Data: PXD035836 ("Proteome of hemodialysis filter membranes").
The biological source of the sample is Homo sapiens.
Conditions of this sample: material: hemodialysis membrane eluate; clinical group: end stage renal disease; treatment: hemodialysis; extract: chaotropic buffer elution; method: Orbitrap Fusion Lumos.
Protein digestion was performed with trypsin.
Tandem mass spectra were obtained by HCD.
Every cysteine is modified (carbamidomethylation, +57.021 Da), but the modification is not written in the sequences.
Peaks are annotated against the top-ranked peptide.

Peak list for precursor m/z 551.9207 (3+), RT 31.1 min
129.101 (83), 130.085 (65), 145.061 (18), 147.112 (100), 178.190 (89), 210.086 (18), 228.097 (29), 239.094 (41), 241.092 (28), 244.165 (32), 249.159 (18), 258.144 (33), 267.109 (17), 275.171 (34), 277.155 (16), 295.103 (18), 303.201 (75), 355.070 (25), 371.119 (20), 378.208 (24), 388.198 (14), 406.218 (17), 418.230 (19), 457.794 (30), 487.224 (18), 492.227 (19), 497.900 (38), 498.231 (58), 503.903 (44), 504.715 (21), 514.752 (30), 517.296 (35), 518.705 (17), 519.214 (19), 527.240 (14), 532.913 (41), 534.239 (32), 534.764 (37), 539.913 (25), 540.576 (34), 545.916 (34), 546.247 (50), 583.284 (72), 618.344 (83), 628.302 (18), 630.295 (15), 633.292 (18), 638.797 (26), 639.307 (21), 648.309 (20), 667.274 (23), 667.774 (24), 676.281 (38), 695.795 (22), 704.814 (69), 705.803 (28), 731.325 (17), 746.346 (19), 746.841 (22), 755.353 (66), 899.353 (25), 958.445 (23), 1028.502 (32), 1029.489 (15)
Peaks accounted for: 129.101 y1-H2O | 130.085 y1-NH3 | 145.061 b2 | 147.112 y1 | 228.097 b3-H2O | 267.109 int(EH) | 303.201 y3 | 378.208 y7 2+ | 418.230 y4 | 503.903 y14 3+ | 514.752 y10 2+ | 517.296 y5 | 518.705 b10 2+ | 532.913 y15 3+ | 545.916 prec-H2O 3+ | 546.247 prec-NH3 3+ | 583.284 y11 2+ | 618.344 y6 | 638.797 y12-H2O 2+ | 667.274 b13-H2O 2+ | 667.774 b13-NH3 2+ | 676.281 b13 2+ | 695.795 b14-H2O 2+ | 704.814 y13 2+ | 746.346 y14-H2O 2+ | 746.841 y14-NH3 2+ | 755.353 y14 2+ | 899.353 b9 | 1028.502 y10
Likeliest peptide: GSTNEHGSEHTVDGVK, probability 99%
Modified residues: none | Calculated monoisotopic mass: 1652.7390 Da | Share of listed intensity explained: 57% | Backbone bonds with an ion: 11 of 15 | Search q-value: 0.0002 | Source protein: Carbonic anhydrase 1 (CA1, P00915) | Species: Homo sapiens | Precursor neutral mass: 1652.740 Da | Specificity: one end was not made by the enzyme | Order not shown by the fragments: N4-E5, G7-E9, G14-V15